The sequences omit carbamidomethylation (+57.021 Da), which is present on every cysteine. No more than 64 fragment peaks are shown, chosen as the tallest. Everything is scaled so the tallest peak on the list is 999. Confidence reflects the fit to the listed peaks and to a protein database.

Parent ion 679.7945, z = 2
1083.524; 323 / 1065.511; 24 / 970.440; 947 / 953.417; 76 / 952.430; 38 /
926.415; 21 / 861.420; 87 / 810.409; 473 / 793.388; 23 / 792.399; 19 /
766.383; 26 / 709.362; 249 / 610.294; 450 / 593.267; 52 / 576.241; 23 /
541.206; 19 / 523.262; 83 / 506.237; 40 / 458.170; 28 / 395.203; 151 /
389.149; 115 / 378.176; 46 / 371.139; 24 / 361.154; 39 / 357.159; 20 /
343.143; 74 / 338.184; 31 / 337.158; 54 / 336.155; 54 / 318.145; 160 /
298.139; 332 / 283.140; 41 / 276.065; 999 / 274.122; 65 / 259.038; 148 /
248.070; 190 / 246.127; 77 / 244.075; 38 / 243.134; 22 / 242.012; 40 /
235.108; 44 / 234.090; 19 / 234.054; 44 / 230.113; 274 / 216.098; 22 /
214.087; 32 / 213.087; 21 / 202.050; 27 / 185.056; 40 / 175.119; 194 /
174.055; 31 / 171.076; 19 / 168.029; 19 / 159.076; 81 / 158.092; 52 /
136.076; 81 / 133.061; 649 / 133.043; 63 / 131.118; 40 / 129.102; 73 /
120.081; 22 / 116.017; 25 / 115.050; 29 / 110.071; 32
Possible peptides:
- DCICTVSQGYR: 99%
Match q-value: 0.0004
Measured neutral mass: 1357.574 Da
Assigned peaks: 175.119 [y1+] | 338.184 [y2+] | 395.203 [y3+] | 523.262 [y4+] | 610.294 [y5+] | 709.362 [y6+] | 810.409 [y7+] | 970.440 [y8+] | 1083.524 [y9+] | 276.065 [b2+] | 389.149 [b3+] | 158.092 [y1-NH3+] | 378.176 [y3-NH3+] | 506.237 [y4-NH3+] | 593.267 [y5-NH3+] | 792.399 [y7-H2O+] | 793.388 [y7-NH3+] | 952.430 [y8-H2O+] | 953.417 [y8-NH3+] | 1065.511 [y9-H2O+] | 371.139 [b3-H2O+] | 248.070 [a2+] | 361.154 [a3+] | 216.098 [internal SQ] | 246.127 [internal CI-CO] | 274.122 [internal CI] | 133.043 [imm. C(cam)] | 136.076 [imm. Y]

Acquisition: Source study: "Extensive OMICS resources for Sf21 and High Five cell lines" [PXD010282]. The study's record names Spodoptera frugiperda and Trichoplusia ni. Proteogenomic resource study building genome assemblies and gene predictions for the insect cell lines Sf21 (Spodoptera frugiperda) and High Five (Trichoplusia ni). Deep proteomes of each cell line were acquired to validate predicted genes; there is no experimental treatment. Sample conditions: strain: Sf21; material: cells; extract: tryptic peptides, high pH reversed-phase prefractionated; method: MaxQuant Andromeda peak list, HCD FTMS. Proteolysis: trypsin. Fragment peaks have been charge-reduced to 1+ wherever their charge could be determined.